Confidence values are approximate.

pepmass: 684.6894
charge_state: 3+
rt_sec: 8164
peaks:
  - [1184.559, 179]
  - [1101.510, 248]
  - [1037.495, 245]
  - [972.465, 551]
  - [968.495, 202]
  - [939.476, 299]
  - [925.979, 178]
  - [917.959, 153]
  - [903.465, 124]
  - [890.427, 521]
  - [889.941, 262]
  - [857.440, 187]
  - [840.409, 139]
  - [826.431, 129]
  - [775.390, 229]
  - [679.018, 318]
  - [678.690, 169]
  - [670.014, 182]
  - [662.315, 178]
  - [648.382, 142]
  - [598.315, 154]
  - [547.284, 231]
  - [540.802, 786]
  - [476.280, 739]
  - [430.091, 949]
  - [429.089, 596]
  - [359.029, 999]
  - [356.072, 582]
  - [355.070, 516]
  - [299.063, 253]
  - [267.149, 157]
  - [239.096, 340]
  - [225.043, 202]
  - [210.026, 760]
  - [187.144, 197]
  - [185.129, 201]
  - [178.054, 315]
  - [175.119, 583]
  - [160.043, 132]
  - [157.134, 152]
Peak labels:
175.119,y1
476.280,y8++
540.802,y9++
598.315,y10++
648.382,y6
678.690,precursor-H2O+++
679.018,precursor-NH3+++
775.390,y13-NH3++
840.409,b14++
857.440,b7
889.941,b15++
917.959,y15-NH3++
939.476,b16++
972.465,b8
1101.510,b9
Hits:
1) VTERELEDEFRAFGVVR, 0.90
Mods: none
Explained intensity: 37%
Cleavages seen: 7 of 16
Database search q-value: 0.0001

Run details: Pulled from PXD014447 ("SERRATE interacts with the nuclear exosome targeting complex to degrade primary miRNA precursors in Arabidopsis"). Sample organism: Arabidopsis thaliana. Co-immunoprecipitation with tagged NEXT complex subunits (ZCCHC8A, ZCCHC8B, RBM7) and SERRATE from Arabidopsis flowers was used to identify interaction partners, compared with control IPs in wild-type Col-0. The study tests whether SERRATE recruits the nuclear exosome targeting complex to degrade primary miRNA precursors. Digest: trypsin. Analysis was carried out on Q Exactive.